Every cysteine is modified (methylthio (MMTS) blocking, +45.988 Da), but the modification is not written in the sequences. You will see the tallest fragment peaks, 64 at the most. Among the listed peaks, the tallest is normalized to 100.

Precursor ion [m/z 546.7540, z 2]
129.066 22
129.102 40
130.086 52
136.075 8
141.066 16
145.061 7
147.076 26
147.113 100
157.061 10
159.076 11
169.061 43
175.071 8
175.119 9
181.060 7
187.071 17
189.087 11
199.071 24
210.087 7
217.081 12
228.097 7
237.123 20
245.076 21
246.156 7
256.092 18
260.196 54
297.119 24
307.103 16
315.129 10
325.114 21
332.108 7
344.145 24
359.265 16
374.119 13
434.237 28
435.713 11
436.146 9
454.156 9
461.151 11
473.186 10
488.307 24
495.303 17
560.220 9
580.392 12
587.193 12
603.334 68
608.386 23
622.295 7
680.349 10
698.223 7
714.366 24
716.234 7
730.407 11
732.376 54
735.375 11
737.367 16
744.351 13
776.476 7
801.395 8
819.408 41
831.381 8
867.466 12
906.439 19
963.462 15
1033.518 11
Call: EGSSEDEVIK
Probability: 0.99
Other possibilities: none found
PTMs: none; Molecular formula: C44H73N11O21; Cleavages seen: 9 of 9; Neutral mass: 1091.493 Da; Order not fixed by the main ion series: none
What each peak is: 129.102 [y1-H2O] | 130.086 [y1-NH3] | 145.061 [internal GS] | 147.076 [internal SS-CO] | 147.113 [y1] | 157.061 [internal SS-H2O] | 159.076 [a2] | 169.061 [b2-H2O] | 175.071 [internal SS] | 187.071 [b2] | 189.087 [internal SE-CO] | 199.071 [internal SE-H2O] | 217.081 [internal SE] | 245.076 [internal ED] | 256.092 [b3-H2O] | 260.196 [y2] | 332.108 [internal SED] | 344.145 [internal DEV] | 359.265 [y3] | 374.119 [internal EDE] | 461.151 [internal SEDE] | 473.186 [internal EDEV] | 488.307 [y4] | 587.193 [b6-H2O] | 603.334 [y5] | 714.366 [y6-H2O] | 716.234 [b7-H2O] | 732.376 [y6] | 801.395 [y7-H2O] | 819.408 [y7] | 906.439 [y8] | 963.462 [y9]
Further peaks fit a co-eluting peptide: RPVAAIPAQGPHAEAR [z=3] - 175.119 [y1] | 246.156 [y2] | 495.303 [b5] | 608.386 [b6] | 680.349 [y6] | 737.367 [y7] | 776.476 [b8] | 1033.518 [y10]

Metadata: Organism(s): Marchantia polymorpha. Digestion protease: trypsin. Acquired on Orbitrap Exploris 480 with HCD.